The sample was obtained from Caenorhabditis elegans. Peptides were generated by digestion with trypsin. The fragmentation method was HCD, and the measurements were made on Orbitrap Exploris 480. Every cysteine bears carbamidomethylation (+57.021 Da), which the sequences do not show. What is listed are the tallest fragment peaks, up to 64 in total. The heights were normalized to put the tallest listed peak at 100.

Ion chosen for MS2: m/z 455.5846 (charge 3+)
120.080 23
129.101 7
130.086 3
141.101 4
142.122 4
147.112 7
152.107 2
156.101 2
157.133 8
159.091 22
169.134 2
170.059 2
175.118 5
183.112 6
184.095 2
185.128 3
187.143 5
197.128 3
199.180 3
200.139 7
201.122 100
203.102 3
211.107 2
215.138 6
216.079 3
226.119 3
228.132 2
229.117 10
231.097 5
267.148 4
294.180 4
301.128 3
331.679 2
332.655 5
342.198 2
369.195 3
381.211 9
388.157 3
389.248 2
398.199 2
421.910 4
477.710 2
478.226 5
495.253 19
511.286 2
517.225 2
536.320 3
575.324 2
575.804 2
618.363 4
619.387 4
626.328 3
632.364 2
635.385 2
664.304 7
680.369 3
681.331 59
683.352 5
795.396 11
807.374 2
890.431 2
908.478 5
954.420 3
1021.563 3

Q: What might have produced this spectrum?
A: LTELLDEFTKR (99%)

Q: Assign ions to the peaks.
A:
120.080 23 imm F
129.101 7 none
130.086 3 none
141.101 4 none
142.122 4 none
147.112 7 none
152.107 2 y2++
156.101 2 none
157.133 8 none
159.091 22 none
169.134 2 none
170.059 2 none
175.118 5 y1
183.112 6 none
184.095 2 none
185.128 3 none
187.143 5 a2
197.128 3 b2-H2O
199.180 3 none
200.139 7 none
201.122 100 none
203.102 3 none
211.107 2 none
215.138 6 b2
216.079 3 none
226.119 3 none
228.132 2 none
229.117 10 none
231.097 5 none
267.148 4 none
294.180 4 none
301.128 3 none
331.679 2 y5-H2O++
332.655 5 none
342.198 2 none
369.195 3 none
381.211 9 none
388.157 3 none
389.248 2 none
398.199 2 y6++
421.910 4 none
477.710 2 none
478.226 5 none
495.253 19 none
511.286 2 y8++
517.225 2 none
536.320 3 none
575.324 2 none
575.804 2 y9++
618.363 4 none
619.387 4 none
626.328 3 y10++
632.364 2 none
635.385 2 none
664.304 7 none
680.369 3 y5
681.331 59 none
683.352 5 none
795.396 11 y6
807.374 2 none
890.431 2 none
908.478 5 y7
954.420 3 none
1021.563 3 y8